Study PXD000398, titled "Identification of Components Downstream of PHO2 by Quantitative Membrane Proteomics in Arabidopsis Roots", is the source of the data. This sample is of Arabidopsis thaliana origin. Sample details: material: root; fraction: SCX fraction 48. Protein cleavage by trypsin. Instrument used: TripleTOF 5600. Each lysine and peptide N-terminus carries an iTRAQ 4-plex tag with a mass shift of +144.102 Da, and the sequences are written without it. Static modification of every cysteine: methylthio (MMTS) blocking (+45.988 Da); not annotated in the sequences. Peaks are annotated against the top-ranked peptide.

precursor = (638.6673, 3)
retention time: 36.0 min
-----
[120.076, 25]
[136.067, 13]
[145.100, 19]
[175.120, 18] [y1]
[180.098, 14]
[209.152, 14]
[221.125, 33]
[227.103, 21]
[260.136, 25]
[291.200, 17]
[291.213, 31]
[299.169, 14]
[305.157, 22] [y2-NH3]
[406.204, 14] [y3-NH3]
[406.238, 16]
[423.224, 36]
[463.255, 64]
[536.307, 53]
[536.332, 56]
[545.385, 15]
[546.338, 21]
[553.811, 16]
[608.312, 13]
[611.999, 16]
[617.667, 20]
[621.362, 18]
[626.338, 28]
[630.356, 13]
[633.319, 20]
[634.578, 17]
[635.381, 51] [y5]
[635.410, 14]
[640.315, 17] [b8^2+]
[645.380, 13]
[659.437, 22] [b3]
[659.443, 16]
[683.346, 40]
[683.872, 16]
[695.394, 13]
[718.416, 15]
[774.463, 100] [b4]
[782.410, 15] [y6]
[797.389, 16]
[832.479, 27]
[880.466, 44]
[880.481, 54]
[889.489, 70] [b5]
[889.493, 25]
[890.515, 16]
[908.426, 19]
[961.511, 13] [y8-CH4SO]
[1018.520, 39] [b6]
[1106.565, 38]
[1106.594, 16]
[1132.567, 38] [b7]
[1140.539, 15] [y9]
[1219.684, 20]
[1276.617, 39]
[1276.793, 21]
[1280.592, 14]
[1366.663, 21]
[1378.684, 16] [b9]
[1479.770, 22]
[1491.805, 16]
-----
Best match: KEIDDENM(ox)VITFR
Conf.: 99%
Molecular formula: C77[13C]6H136N20[15N]2O27S
Theoretical neutral mass: 1912.9808 Da
Explained intensity: 28%
Backbone bonds with an ion: 8 of 12
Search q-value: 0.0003
Protein match: MLP-like protein 329 (MLP329, Q9ZVF2)
Location: 73-85
Organism: Arabidopsis thaliana
Measured neutral mass: 1912.980 Da
Probably co-isolated: DKYANPEIM(ox)IM(ox)ENGYGDK/4 at m/z 638.81, with 291.213 y1, 683.346 y5, 695.394 b3, 797.389 y6, 880.481 b5, 1479.770 b10